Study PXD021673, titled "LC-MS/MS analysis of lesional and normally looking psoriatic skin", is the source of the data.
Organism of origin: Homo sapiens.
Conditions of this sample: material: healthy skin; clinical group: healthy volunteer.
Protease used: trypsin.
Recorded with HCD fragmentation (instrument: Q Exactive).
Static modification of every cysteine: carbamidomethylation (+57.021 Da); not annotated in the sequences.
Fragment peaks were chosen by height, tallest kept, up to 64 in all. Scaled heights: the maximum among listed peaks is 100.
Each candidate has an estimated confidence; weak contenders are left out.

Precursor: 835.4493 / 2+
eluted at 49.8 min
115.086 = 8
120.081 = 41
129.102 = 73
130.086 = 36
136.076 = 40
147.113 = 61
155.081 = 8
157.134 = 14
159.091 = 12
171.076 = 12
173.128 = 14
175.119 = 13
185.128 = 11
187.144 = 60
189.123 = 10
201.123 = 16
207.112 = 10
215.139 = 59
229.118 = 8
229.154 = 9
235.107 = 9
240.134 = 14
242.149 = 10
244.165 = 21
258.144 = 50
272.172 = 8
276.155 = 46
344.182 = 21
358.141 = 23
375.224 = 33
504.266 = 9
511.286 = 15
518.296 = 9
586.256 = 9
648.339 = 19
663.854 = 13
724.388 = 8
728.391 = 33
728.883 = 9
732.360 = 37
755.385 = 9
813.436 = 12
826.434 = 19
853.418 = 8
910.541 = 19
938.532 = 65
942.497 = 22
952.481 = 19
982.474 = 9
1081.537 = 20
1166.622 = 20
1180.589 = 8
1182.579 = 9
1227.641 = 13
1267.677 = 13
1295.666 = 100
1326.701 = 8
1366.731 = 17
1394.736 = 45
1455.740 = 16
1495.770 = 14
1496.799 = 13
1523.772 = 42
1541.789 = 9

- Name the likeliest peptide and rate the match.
  TLEVERPLPMEVEK
Assignment confidence: 99%

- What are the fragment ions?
  y1	147.113
y2	276.155
y3	375.224
y4	504.266
y6	732.360
y8	942.497
y10	1227.641
y11	1326.701
y11^2+	663.854
y12	1455.740
b2	215.139
b3	344.182
b6	728.391
b8	938.532
b9^2+	518.296
b10	1166.622
b11	1295.666
b11^2+	648.339
b12	1394.736
b13	1523.772
y1-H2O	129.102
y1-NH3	130.086
y2-H2O	258.144
a2	187.144
a8	910.541
a11	1267.677
a12	1366.731
parent-H2O^2+	826.434
internal-EV-CO	201.123
internal-EV	229.118
internal-PME	358.141
internal-PMEVE	586.256